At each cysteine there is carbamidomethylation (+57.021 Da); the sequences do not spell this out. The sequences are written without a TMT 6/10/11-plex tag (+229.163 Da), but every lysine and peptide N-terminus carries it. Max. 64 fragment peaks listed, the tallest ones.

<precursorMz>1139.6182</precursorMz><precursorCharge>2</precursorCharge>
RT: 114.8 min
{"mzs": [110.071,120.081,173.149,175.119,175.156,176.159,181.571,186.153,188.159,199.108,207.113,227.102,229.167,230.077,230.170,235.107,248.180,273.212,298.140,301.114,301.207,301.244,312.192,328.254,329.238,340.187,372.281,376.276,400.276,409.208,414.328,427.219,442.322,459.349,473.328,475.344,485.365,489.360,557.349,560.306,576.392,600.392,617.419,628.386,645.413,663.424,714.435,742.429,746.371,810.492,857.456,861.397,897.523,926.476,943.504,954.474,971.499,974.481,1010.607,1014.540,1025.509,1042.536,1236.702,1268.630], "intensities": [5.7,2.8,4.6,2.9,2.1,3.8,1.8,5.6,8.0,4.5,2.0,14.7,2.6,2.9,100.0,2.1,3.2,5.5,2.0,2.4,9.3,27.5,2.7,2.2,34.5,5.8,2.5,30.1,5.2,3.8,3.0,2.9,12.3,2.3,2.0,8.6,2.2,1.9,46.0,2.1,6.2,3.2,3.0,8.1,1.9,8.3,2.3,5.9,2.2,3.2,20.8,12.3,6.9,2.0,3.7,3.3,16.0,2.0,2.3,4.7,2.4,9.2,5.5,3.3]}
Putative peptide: VLDANDNAPEISFSTVK (prob. 0.99)
Formula: C95[13C]8H166N22[15N]2O33
Matched intensity: 80%
Bonds covered: 15 of 16
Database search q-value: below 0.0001
Protein: MKIAA1400 protein (Pcdh10, Q80TE2)
Position in protein: 406-422
Species: Mus musculus
Measured neutral mass: 2277.222 Da
Order not shown by the fragments: P9-E10
Fragment assignments: 120.081 (immonium F), 199.108 (internal PE-28), 207.113 (internal SF-28), 227.102 (internal PE), 230.077 (internal ND), 230.170 (tag ion), 235.107 (internal SF), 298.140 (internal APE), 301.114 (internal DAN), 301.244 (a1), 329.238 (b1), 340.187 (internal PEI), 376.276 (y1), 414.328 (a2), 427.219 (internal PEIS), 442.322 (b2), 475.344 (y2), 557.349 (b3), 576.392 (y3), 600.392 (a4), 628.386 (b4), 645.413 (y4-18), 663.424 (y4), 714.435 (a5), 742.429 (b5), 810.492 (y5), 857.456 (b6), 897.523 (y6), 943.504 (a7), 954.474 (b7-17), 971.499 (b7), 1010.607 (y7), 1014.540 (a8), 1025.509 (b8-17), 1042.536 (b8), 1236.702 (y9), 1268.630 (b10)
Another precursor seems to contribute: AVCGEDLPPLTYDQLK [z=2] - 400.276 (b2), 489.360 (y2), 560.306 (b3), 617.419 (y3), 746.371 (b5), 861.397 (b6), 974.481 (b7)

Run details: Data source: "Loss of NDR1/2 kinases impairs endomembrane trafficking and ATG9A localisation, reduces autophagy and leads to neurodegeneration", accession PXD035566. The biological source of the sample is Mus musculus. Conditions of this sample: strain: C57BL/6J background; material: hippocampus; time: postnatal day 20; extract: total proteome (phospho-enrichment flow-through), high-pH reversed-phase fraction; tmt mix: 5 control and 5 Ndr1/2 double knockout hippocampi; fraction: high-pH fraction 4. The protein sample was treated with trypsin for digestion. Spectra from Orbitrap Eclipse, fragmentation method HCD.